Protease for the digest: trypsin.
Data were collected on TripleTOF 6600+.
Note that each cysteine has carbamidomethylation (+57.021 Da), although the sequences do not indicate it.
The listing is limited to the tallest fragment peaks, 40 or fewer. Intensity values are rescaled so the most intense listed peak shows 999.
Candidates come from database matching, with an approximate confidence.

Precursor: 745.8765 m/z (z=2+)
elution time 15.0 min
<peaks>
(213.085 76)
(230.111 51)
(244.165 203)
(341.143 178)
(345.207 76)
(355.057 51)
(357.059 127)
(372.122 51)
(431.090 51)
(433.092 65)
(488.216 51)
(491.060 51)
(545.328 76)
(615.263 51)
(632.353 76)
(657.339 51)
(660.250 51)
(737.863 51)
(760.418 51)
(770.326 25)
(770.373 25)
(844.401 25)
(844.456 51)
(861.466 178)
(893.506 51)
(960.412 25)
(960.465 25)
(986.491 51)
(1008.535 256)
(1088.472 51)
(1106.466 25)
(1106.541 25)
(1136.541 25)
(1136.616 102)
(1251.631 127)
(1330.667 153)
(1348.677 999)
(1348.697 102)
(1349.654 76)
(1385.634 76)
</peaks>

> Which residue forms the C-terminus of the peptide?
Lysine, symbol K.

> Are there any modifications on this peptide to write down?
No modifications to list.

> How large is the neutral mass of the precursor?
Evaluating 2 × (m/z − 1.00728) gives 1489.738 Da.

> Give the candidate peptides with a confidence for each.
  AAPDQFTQSSITPK (confidence 99%)

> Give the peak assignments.
244.165: y2, 345.207: y3, 545.328: y5, 632.353: y6, 760.418: y7, 861.466: y8, 1008.535: y9, 1251.631: y11, 1348.677: y12, 1330.667: y12-H2O, 213.085: internal PD, 230.111: internal TQ, 341.143: internal PDQ, 488.216: internal PDQF